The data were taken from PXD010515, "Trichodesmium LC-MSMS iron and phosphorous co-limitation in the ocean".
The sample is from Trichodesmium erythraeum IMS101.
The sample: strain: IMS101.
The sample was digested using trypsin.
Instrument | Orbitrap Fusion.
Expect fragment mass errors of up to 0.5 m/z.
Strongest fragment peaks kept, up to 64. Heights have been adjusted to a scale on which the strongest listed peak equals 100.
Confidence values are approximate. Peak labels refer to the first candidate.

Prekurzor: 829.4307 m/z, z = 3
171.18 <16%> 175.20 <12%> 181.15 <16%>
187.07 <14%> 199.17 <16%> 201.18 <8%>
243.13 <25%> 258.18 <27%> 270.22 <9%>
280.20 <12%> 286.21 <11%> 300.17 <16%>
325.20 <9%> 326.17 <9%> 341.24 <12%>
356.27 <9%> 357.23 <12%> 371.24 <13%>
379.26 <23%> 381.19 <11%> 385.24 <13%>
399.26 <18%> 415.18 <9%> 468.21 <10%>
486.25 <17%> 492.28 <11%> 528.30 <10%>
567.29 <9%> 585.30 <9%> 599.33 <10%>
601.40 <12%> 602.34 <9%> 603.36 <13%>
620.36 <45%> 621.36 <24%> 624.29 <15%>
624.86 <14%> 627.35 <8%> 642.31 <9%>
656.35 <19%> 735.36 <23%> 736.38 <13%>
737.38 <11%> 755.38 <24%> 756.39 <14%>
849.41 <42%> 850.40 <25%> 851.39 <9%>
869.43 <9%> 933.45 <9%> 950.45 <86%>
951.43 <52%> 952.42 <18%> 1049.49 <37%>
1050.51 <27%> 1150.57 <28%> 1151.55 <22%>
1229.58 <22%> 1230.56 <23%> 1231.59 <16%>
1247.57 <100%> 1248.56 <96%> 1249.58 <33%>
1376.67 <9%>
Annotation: {"175.20": "y1", "187.07": "b2", "258.18": "b3", "371.24": "b4", "379.26": "y3", "468.21": "b5-18", "486.25": "b5", "492.28": "y4", "599.33": "b6", "603.36": "y5-17", "620.36": "y5", "621.36": "y5 13C", "624.29": "y11(2+)", "656.35": "b7", "735.36": "y6", "736.38": "y6 13C", "755.38": "b8", "756.39": "b8 13C", "849.41": "y7", "850.40": "y7 13C", "933.45": "y8-17", "950.45": "y8", "951.43": "y8 13C", "1049.49": "y9", "1050.51": "y9 13C", "1150.57": "y10", "1151.55": "y10 13C", "1229.58": "y11-18", "1230.56": "y11-17", "1231.59": "y11-17 13C", "1247.57": "y11", "1248.56": "y11 13C", "1376.67": "y12"}
Best candidate: ADALDLGVIELEPTVTNDQIGFR
Est. probability: 99%
Modified residues: none | Elemental formula: C109H176N28O38 | Bonds covered: 18 of 22 | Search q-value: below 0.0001 | Precursor neutral mass: 2485.270 Da